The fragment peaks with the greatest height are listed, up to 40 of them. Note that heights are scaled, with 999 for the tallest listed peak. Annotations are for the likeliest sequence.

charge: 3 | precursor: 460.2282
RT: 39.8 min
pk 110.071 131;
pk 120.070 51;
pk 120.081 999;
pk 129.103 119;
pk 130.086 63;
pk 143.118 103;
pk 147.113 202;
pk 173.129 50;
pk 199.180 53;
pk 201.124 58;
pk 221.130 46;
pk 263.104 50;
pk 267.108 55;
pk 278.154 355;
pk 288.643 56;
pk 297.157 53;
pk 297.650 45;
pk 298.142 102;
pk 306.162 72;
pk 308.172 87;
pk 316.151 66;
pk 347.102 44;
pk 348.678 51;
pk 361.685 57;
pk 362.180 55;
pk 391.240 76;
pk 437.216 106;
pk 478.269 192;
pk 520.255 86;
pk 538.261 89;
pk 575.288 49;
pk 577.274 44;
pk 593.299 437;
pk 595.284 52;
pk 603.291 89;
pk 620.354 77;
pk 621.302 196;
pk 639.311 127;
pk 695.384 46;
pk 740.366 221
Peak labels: 110.071 H immonium, 120.081 F immonium, 129.103 y_1-H2O, 130.086 y_1-NH3, 143.118 a_2, 147.113 y_1, 173.129 internal-SI-CO, 201.124 internal-SI, 263.104 internal-FN(+0.98), 267.108 internal-HE, 278.154 y_2, 288.643 y_5-NH3(2+), 298.142 internal-N(+0.98)SI-H2O, 308.172 b_3, 316.151 internal-N(+0.98)SI, 361.685 y_6-H2O(2+), 391.240 y_3, 437.216 b_4, 478.269 y_4, 520.255 b_5-H2O, 538.261 b_5, 575.288 y_5-H2O, 593.299 y_5, 621.302 b_6-H2O, 639.311 b_6, 740.366 y_6
Proposed peptide: GIHETTFN(+0.98)SIMK
How sure: almost certain, 99%
Also possible: nothing close
Mods: deamidation on N8; Chemical formula: C60H95N15O20S; Precursor error: +2.1 ppm; Share of listed intensity explained: 84%; Bonds covered: 9 of 11; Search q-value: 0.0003

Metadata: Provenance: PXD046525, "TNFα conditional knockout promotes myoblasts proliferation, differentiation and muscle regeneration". Taxon: Mus musculus. Recorded for this sample: material: primary myoblasts; genotype: floxed control (Tnf flox); time: 2 days differentiation; extract: nuclear protein fraction. Proteolysis: trypsin. Instrument: Orbitrap Exploris 480; fragmentation: HCD.